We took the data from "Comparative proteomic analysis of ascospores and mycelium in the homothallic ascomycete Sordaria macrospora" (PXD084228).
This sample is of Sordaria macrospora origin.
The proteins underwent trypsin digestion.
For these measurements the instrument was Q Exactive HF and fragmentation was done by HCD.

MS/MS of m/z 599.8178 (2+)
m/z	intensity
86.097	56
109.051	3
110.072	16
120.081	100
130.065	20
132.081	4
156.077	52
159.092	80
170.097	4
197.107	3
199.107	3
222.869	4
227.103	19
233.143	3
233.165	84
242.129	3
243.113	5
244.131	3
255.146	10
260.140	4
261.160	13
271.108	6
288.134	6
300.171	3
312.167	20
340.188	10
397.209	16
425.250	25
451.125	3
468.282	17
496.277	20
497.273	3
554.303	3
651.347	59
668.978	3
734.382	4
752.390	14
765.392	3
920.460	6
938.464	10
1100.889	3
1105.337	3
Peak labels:
156.077,y1
255.146,y2
312.167,y3
425.250,y4
554.303,y5
651.347,y6
752.390,y7
938.464,y8
261.160,b2
734.382,y7-H2O
920.460,y8-H2O
233.165,a2
199.107,internal TP
227.103,internal PE
260.140,internal WT-CO
288.134,internal WT
300.171,internal IW
340.188,internal PEL
397.209,internal PELG
496.277,internal PELGV
86.097,imm. L/I
110.072,imm. H
120.081,imm. F
159.092,imm. W
Hits:
* FIWTPELGVH	0.99
Modifications: none
Elemental formula: C59H83N13O14
Share of listed intensity explained: 87%
Bond coverage: 8 of 9
Organism: Sordaria macrospora
Cleavage: one end was not made by the enzyme